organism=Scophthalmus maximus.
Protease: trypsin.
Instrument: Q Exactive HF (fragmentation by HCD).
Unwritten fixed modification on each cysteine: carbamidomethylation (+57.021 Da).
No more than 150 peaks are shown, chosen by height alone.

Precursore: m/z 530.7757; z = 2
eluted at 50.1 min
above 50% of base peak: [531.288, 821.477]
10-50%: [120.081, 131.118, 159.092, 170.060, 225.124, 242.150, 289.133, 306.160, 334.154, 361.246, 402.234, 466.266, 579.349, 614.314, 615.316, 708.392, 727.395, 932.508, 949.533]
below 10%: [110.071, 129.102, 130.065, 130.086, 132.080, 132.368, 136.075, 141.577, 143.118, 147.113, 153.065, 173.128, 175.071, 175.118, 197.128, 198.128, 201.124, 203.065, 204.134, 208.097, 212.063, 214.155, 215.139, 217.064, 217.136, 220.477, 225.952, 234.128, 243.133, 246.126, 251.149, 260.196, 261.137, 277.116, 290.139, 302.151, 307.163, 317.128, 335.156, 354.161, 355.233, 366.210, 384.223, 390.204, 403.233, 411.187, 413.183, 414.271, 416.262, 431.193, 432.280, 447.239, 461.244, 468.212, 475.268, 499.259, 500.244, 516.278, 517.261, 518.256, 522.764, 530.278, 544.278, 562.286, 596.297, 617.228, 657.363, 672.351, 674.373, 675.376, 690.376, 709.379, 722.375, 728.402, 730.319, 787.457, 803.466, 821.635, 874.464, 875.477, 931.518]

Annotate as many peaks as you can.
{"147.113": "y(1) +K", "204.134": "y(2) +G", "402.234": "y(4) +PT", "517.261": "y(5) +D", "614.314": "y(6) +P", "727.395": "y(7) +I", "874.464": "y(8) +F", "334.154": "b(2) +WF", "447.239": "b(3) +I", "129.102": "y(1)-H2O", "130.086": "y(1)-NH3", "384.223": "y(4)-H2O", "306.160": "a(2)", "411.187": "internal PDPT", "468.212": "internal PDPTG", "120.081": "imm. F", "159.092": "imm. W", "307.163": "a(2) isotope", "335.156": "b(2) isotope", "615.316": "y(6) isotope", "728.402": "y(7) isotope"}

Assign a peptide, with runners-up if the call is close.
- WFIPDPTGK [firm, 99%]

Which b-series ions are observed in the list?
b2 and b3.

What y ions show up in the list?
y1, y2, y4, y5, y6, y7 and y8.

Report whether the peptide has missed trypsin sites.
No missed sites.

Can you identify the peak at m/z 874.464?
The signal at m/z 874.464 is annotated y(8): the last 8 residues (FIPDPTGK), charge 1+.